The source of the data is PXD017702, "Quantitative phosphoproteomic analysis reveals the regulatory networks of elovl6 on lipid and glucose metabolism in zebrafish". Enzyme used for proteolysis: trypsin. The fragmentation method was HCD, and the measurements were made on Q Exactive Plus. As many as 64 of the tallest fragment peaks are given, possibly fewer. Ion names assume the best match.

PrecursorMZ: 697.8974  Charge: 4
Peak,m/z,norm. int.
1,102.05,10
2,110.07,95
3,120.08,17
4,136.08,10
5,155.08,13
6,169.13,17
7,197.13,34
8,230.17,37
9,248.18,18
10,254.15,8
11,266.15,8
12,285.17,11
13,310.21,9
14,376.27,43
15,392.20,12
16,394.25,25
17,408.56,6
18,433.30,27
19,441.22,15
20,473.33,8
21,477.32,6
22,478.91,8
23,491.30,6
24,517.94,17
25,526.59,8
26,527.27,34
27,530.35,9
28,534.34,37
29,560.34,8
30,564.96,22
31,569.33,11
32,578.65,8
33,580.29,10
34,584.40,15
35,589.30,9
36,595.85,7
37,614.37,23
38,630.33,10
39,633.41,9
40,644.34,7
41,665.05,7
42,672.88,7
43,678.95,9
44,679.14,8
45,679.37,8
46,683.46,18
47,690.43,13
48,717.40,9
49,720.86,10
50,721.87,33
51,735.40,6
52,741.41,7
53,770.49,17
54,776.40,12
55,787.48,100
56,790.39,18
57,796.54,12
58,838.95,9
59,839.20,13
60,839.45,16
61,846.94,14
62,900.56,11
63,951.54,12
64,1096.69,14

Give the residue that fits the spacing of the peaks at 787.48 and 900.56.
The gap is 113.08, which matches leucine or isoleucine (L/I), residue mass 113.08.

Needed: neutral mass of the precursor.
(m/z − 1.00728) × 4 = 2787.560 Da.

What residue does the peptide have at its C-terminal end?
Lysine (K).

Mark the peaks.
787.48 = y6 | 110.07 = immonium H | 376.27 = y1 | 534.34 = y3 | 230.17 = whole tag | 197.13 = int. PV | 527.27 = b12+++ | 721.87 = b11++ | 433.30 = y2 | 394.25 = y6++ | 614.37 = y16+++ | 564.96 = b13+++ | 790.39 = b12++ | 169.13 = int. PV-CO | 1096.69 = y9 | 846.94 = b13++ | 155.08 = int. PG | 690.43 = y5 | 900.56 = y7 | 569.33 = b3-H3PO4 | 285.17 = b3-H3PO4++ | 630.33 = b15+++ | 580.29 = b8-H2O++ | 310.21 = int. LPV | 633.41 = y4 | 589.30 = b8++ | 266.15 = int. PPA | 254.15 = int. PGV | 672.88 = b11-H3PO4++ | 741.41 = b12-H3PO4++

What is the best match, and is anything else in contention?
1. (+229.16)-RNS(+79.97)PIAQTPPAHLPVIPGVTGK(+229.16) | 95%

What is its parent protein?
Eukaryotic translation initiation factor 4E-binding protein 2 (eif4ebp2, Q6NYL2), residues 59 to 80.

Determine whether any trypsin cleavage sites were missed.
After R1; 1 in total.

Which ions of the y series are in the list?
y1, y2, y3, y4, y5, y6, y7, y9 and y16.